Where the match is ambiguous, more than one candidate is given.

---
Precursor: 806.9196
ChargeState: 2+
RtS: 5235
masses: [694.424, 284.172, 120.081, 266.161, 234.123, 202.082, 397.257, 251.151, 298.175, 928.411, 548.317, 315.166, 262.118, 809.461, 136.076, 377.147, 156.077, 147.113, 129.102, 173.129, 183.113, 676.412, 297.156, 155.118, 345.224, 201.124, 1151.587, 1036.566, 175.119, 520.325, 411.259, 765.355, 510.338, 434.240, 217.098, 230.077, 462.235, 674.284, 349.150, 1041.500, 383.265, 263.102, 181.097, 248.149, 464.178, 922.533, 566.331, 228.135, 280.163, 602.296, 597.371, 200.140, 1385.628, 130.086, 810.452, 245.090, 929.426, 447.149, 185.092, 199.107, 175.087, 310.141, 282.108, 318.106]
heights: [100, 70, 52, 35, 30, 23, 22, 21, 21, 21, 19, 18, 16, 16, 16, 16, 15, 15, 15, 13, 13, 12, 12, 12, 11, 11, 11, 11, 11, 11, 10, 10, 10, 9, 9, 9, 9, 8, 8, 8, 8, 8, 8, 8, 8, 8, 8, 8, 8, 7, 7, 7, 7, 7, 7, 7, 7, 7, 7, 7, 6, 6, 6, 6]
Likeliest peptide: LSNFDNLDPSLLHK [secure]
Elemental formula: C72H113N19O23; Monoisotopic mass: 1611.8257 Da; Precursor error: -0.6 ppm; Organism: Proteus mirabilis; Measured neutral mass: 1611.825 Da; Residues the ladder does not order: L1-S2
Assigned peaks: 120.081 is F immonium, 129.102 is y1-H2O, 130.086 is y1-NH3, 147.113 is y1, 173.129 is a2, 183.113 is b2-H2O, 185.092 is int. PS, 200.140 is int. NL-CO, 201.124 is b2, 202.082 is int. SN, 228.135 is int. NL, 230.077 is int. DN, 234.123 is int. NF-CO, 251.151 is int. LH, 262.118 is int. NF, 263.102 is int. FD, 266.161 is y2-H2O, 280.163 is int. PSL-H2O, 284.172 is y2, 297.156 is b3-H2O, 298.175 is int. PSL, 315.166 is b3, 349.150 is int. SNF, 377.147 is int. NFD, 397.257 is y3, 411.259 is int. PSLL, 434.240 is a4, 462.235 is b4, 464.178 is int. SNFD, 510.338 is y4, 548.317 is int. PSLLH, 597.371 is y5, 674.284 is b6-NH3, 676.412 is y6-H2O, 694.424 is y6, 809.461 is y7, 922.533 is y8, 1036.566 is y9

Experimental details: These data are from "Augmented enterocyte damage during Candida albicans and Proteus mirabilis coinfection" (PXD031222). Organisms in this study: Candida albicans and Proteus mirabilis HI4320. Recorded for this sample: strain: HI4320; medium: KBM cell culture medium; treatment: none (unconditioned medium); time: 5 h. Digestion was done with trypsin. The data come from Q Exactive HF.